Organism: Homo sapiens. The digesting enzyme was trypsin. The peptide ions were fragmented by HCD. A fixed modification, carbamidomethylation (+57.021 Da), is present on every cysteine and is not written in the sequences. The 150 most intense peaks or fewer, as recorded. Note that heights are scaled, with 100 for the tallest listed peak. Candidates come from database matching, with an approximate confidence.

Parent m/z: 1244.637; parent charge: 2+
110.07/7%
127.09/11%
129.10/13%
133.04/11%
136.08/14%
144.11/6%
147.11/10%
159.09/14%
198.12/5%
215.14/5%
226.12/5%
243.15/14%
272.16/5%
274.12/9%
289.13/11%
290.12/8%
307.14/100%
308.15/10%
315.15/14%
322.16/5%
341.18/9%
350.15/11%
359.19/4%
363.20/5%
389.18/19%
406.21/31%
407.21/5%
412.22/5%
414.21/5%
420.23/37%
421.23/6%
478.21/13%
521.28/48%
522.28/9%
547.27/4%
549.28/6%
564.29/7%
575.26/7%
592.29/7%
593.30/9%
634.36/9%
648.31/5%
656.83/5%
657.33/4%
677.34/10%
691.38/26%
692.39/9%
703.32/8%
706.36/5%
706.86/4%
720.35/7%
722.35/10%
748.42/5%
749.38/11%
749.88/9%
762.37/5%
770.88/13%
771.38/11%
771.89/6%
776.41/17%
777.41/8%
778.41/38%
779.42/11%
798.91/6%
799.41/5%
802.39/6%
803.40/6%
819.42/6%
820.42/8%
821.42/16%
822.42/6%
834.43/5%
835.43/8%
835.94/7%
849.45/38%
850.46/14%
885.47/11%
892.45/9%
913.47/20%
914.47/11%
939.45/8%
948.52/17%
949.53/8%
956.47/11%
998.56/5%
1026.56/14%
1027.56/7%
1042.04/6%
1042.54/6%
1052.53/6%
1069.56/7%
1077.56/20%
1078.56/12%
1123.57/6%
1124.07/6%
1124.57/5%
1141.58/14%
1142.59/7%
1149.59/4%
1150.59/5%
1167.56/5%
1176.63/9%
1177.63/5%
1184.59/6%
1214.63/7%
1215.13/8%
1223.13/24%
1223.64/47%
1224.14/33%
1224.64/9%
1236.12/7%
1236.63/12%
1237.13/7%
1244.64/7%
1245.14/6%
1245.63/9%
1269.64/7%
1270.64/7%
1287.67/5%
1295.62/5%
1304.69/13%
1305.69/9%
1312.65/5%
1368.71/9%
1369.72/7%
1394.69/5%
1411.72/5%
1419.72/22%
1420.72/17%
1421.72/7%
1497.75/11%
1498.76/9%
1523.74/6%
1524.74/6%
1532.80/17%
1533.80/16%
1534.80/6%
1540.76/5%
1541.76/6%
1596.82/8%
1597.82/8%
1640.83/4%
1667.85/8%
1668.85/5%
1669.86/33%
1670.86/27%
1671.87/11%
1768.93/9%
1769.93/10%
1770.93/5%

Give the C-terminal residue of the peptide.
Lysine (K).

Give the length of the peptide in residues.
21 residues long.

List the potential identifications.
1. (carb)-KAYWQVHLDQVEVASGLTLCK, 99%

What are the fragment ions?
immonium H	110.07
y1-H2O+	129.10
immonium C(cam)	133.04
immonium Y	136.08
a1+	144.11
y1+	147.11
immonium W	159.09
int(LT)	215.14
b2-NH3+	226.12
b2+	243.15
int(GLT)	272.16
int(LC)	274.12
y2-H2O+	289.13
y2-NH3+	290.12
y2+	307.14
y2+ M+1	308.15
int(WQ)	315.15
int(YW-CO)	322.16
int(YW)	350.15
int(SGLT)	359.19
b3-NH3+	389.18
b3+	406.21
b3+ M+1	407.21
int(WQV)	414.21
y3+	420.23
y3+ M+1	421.23
int(YWQ)	478.21
y4+	521.28
y4+ M+1	522.28
a4+	564.29
b4-NH3+	575.26
b4+	592.29
y5+	634.36
b10-NH3++	648.31
b10++	656.83
b10++ M+1	657.33
y6+	691.38
y6+ M+1	692.39
b5-NH3+	703.32
b11++	706.36
b11++ M+1	706.86
b5+	720.35
b12-NH3++	762.37
b12++	770.88
b12++ M+1	771.38
b12++ M+2	771.89
y7+	778.41
y7+ M+1	779.42
b6-NH3+	802.39
b6-NH3+ M+1	803.40
b6+	819.42
b13++	820.42
y15++	835.43
y15++ M+1	835.94
y8+	849.45
y8+ M+1	850.46
b7-NH3+	939.45
y9+	948.52
y9+ M+1	949.53
b7+	956.47
y18++	1042.04
y18++ M+1	1042.54
b8-NH3+	1052.53
b8+	1069.56
y10+	1077.56
y10+ M+1	1078.56
y19++	1123.57
y19++ M+1	1124.07
y19++ M+2	1124.57
b9-NH3+	1167.56
y11+	1176.63
y11+ M+1	1177.63
b9+	1184.59
p-NH3++	1236.12
p-NH3++ M+1	1236.63
p-NH3++ M+2	1237.13
p++	1244.64
p++ M+1	1245.14
p++ M+2	1245.63
y12-NH3+	1287.67
b10-NH3+	1295.62
y12+	1304.69
y12+ M+1	1305.69
b10+	1312.65
b11-NH3+	1394.69
b11+	1411.72
y13+	1419.72
y13+ M+1	1420.72
y13+ M+2	1421.72
b12-NH3+	1523.74
b12-NH3+ M+1	1524.74
y14+	1532.80
y14+ M+1	1533.80
y14+ M+2	1534.80
b12+	1540.76
b12+ M+1	1541.76
y15+	1669.86
y15+ M+1	1670.86
y15+ M+2	1671.87
y16+	1768.93
y16+ M+1	1769.93
y16+ M+2	1770.93

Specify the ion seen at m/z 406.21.
The m/z 406.21 peak is b3+, meaning the first 3 residues (KAY), charge 1+.